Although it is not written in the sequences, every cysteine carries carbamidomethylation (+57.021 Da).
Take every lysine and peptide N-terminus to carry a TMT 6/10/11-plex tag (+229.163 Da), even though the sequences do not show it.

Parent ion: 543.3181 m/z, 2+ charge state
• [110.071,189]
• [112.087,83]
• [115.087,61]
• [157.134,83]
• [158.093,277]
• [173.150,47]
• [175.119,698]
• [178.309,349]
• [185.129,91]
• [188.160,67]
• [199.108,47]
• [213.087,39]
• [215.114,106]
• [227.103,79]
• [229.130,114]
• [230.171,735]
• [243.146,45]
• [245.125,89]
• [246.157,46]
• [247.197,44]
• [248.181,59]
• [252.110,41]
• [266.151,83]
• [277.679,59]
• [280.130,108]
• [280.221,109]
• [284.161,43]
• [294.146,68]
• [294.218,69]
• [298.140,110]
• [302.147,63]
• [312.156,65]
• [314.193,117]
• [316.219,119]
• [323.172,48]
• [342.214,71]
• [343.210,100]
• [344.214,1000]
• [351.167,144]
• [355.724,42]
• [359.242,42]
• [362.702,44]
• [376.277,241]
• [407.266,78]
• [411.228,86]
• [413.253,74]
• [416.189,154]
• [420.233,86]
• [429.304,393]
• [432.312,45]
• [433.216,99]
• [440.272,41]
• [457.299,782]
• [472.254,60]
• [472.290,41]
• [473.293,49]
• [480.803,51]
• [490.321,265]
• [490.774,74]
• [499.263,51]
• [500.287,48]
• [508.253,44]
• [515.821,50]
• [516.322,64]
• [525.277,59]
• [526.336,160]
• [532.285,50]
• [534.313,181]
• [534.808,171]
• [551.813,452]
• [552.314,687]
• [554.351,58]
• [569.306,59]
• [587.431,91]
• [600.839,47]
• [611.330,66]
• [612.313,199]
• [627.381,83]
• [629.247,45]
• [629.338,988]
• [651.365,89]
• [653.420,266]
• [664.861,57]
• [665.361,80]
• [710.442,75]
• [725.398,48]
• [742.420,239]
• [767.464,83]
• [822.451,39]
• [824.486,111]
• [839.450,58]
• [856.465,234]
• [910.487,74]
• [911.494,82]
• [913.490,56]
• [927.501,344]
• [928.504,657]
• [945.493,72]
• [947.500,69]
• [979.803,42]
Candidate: NIPVGGGSR - 99%
Mods: only the fixed ones
Chemical formula: C43[13C]4H81N14[15N]O14
Error: +2.3 ppm
Matched intensity: 47%
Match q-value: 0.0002
Precursor neutral mass: 1084.622 Da
Assigned peaks:
m/z 344.214: b1
m/z 629.338: y7
m/z 457.299: b2
m/z 230.171: tag ion
m/z 175.119: y1
m/z 429.304: a2
m/z 158.093: y1-NH3
m/z 653.420: b4
m/z 742.420: y8
m/z 612.313: y7-NH3
m/z 534.313: precursor-H2O++
m/z 534.808: precursor-NH3++
m/z 416.189: y5-NH3
m/z 316.219: a1
m/z 824.486: b7
m/z 433.216: y5
m/z 245.125: y2-NH3
m/z 112.087: imm(R-NH3)
m/z 767.464: b6
m/z 710.442: b5
m/z 611.330: y7-H2O
m/z 302.147: y3-NH3
m/z 554.351: b3
m/z 532.285: y6
m/z 725.398: y8-NH3
m/z 440.272: b2-NH3

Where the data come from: This sample is of Arabidopsis thaliana origin. Recorded for this sample: strain: Col-4; material: seedlings; genotype: wild type; medium: half-strength Murashige and Skoog, 1% sucrose, agar; fraction: 5. The proteins were cleaved with trypsin. Fragmentation was carried out by HCD, with Orbitrap Fusion Lumos as the instrument.